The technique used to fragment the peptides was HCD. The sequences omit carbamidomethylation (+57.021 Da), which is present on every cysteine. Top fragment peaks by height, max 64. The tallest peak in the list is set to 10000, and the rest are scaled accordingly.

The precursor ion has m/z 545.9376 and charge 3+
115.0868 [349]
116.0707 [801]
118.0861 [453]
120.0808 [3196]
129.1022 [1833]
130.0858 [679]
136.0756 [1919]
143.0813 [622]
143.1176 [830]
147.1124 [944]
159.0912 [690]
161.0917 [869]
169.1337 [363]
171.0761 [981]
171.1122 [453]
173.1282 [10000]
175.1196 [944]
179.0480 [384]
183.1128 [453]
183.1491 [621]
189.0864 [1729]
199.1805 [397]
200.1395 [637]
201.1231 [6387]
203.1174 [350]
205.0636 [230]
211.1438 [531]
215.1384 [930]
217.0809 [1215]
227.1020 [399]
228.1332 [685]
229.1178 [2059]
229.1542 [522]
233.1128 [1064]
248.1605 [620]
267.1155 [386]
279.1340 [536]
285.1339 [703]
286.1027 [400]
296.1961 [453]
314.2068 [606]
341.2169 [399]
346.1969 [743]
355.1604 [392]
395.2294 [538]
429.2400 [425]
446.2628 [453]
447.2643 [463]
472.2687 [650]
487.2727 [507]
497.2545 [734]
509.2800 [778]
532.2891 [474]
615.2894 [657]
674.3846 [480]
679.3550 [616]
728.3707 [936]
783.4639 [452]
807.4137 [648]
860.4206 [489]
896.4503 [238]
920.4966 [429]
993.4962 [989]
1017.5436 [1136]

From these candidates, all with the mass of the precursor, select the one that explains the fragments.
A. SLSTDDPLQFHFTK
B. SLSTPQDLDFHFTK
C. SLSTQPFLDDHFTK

Candidate A. Matched b and y fragment ions: 10 for A, 6 for B and 5 for C.

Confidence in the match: confident, 99%
Peak labels:
147.11,y1 +K
248.16,y2 +T
395.23,y3 +F
532.29,y4 +H
679.36,y5 +F
807.41,y6 +Q
920.50,y7 +L
1017.54,y8 +P
509.28,y8 2+
201.12,b2 +SL
129.10,y1-H2O
130.09,y1-NH3
116.07,y2-NH3 2+
183.11,b2-H2O
173.13,a2
161.09,int. ST-CO
171.08,int. ST-H2O
183.15,int. PL-CO
189.09,int. ST
211.14,int. PL
217.08,int. TD
285.13,int. FH
120.08,F immonium